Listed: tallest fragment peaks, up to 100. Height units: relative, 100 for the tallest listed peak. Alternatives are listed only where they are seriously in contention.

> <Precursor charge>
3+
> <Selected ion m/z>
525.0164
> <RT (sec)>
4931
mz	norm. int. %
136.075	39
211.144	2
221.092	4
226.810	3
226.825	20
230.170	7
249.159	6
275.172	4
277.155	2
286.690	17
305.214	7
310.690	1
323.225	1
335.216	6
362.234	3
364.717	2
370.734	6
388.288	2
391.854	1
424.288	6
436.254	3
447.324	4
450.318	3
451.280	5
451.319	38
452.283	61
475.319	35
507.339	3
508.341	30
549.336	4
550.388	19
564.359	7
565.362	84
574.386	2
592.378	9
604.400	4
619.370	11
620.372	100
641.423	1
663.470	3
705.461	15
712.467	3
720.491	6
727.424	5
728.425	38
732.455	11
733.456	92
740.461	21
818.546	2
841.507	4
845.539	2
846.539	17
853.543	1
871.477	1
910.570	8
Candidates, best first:
1. (tmtpro)-GLPPALGLVK(tmtpro) (prob. 99%)
PTMs: a TMTpro tag on the N-terminus and a TMTpro tag on K10; Elemental formula: C62[13C]14H131N13[15N]4O17; Precursor error: +0.9 ppm; Intensity explained: 19%; Bonds covered: 7 of 9; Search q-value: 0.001; Protein: Adenine deaminase (ade, Q6MJY0); Measured neutral mass: 1572.027 Da; Order not shown by the fragments: P3-A5
Ion assignments: 451.319 [y_1+ +K(tmtpro)] | 550.388 [y_2+ +V] | 663.470 [y_3+ +L] | 720.491 [y_4+ +G] | 362.234 [b_1+ +(tmtpro)-G] | 475.319 [b_2+ +L] | 740.461 [b_5+ +PPA] | 853.543 [b_6+ +L] | 910.570 [b_7+ +G] | 447.324 [a_2+] | 712.467 [a_5+] | 305.214 [cleaved tag]
Probably mixed in: (tmtpro)-FPAIIYGGK(tmtpro)/3 at m/z 525.32, with 508.341 [y_2+] | 549.336 [b_2+] | 565.362 [y_3+] | 620.372 [b_3+] | 728.425 [y_4+] | 733.456 [b_4+] | 841.507 [y_5+] | 846.539 [b_5+]

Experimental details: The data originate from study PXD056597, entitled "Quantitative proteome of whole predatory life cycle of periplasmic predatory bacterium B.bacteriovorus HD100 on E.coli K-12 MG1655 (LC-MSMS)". Source species: Bdellovibrio bacteriovorus HD100. Sample details: strain: HD100 and K-12 MG1655; material: cell pellet; genotype: wild type; medium: Ca/HEPES buffer. Digestion was done with trypsin. The spectra were recorded on Orbitrap Fusion Lumos.